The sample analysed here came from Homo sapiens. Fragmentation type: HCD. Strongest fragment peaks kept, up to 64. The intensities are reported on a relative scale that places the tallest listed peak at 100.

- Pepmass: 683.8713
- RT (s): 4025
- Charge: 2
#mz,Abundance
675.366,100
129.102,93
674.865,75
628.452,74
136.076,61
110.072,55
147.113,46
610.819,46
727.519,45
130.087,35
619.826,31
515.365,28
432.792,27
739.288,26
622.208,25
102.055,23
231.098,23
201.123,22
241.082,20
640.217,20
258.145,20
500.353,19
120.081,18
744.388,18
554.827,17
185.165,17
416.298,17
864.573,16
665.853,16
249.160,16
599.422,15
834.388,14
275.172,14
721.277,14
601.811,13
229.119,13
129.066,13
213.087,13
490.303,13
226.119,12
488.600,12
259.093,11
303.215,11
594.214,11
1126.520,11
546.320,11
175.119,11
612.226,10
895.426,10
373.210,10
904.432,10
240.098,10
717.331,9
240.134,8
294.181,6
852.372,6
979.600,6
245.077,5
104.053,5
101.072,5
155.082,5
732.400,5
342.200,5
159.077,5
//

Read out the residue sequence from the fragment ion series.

The precursor at m/z 683.8713 with charge 2+ has a neutral mass of 1365.728 Da.

Reading the y ions from the C-terminus, with water plus a proton (19.018) as the start:
y1 147.113: +128.095 = K
y2 303.215: +156.102 = R
y3 416.298: +113.083 = L/I
y4 515.365: +99.067 = V
y5 628.452: +113.087 = L/I
y6 727.519: +99.067 = V
y7 864.573: +137.054 = H
y8 979.600: +115.027 = D
What remains between the final y ion and the whole peptide (MH+)? 387.14 = residues not identified by this step

b series, reading in from the N-terminus, initial value a proton (1.007):
b2 259.093: +258.086 = a mass that would fit E + E
b 640.217: +381.124 = residues not identified by this step
b 739.288: +99.071 = V
b 852.372: +113.084 = L/I

Given the precursor mass, the b ion at 259.093 and the y ion at 979.600 break bonds that are 129.05 apart: E

Combined: [258.086]EDHVLVLRK. These steps give only the mass of each gap. L stands for leucine or isoleucine, which have the same mass.

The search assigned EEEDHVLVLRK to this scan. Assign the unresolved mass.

- EE: calculated 258.085, observed 258.086
Peptide mass: 1365.725 Da (calculated).

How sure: secure
Fragment ions: 102.055 is a1; 110.072 is imm. H; 129.102 is y1-H2O; 130.087 is y1-NH3; 147.113 is y1; 231.098 is a2; 241.082 is b2-H2O; 245.077 is int(ED); 259.093 is b2; 303.215 is y2; 416.298 is y3; 432.792 is y7 2+; 490.303 is y8 2+; 515.365 is y4; 546.320 is y9-NH3 2+; 554.827 is y9 2+; 601.811 is b10-H2O 2+; 610.819 is b10 2+; 612.226 is a5; 622.208 is b5-H2O; 628.452 is y5; 640.217 is b5; 674.865 is precursor-H2O 2+; 675.366 is precursor-NH3 2+; 721.277 is b6-H2O; 727.519 is y6; 739.288 is b6; 852.372 is b7; 864.573 is y7; 979.600 is y8